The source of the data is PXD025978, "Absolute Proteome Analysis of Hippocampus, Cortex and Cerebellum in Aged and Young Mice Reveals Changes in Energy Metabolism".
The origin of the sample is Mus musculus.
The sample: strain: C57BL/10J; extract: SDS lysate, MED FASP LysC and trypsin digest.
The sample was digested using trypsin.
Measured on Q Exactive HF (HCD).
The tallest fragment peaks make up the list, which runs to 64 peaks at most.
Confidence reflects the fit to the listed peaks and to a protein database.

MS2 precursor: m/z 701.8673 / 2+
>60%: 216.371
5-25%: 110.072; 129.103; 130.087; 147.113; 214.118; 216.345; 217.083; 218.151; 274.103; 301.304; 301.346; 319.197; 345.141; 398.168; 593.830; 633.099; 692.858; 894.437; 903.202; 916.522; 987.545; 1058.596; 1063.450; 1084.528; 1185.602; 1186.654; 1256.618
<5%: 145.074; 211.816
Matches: {"SEGAAAAERGAITAK": "99%"}
PTMs: none; Formula: C57H99N19O22; Precursor error: -0.8 ppm; Explained intensity: 44%; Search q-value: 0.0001; Taxon: Mus musculus; Measured neutral mass: 1401.720 Da; Order not fixed by the main ion series: S1-E2, A7-I12
What each peak is: {"147.11": "y1+", "916.52": "y9+", "129.10": "y1-H2O+", "1084.53": "b12+", "274.10": "b3+", "593.83": "y13++", "218.15": "y2+", "319.20": "y3+", "1186.65": "y13+", "692.86": "p-H2O++", "1058.60": "y11+", "345.14": "b4+", "217.08": "b2+", "214.12": "internal-AAA", "398.17": "b5-H2O+", "1256.62": "b14+", "130.09": "y1-NH3+"}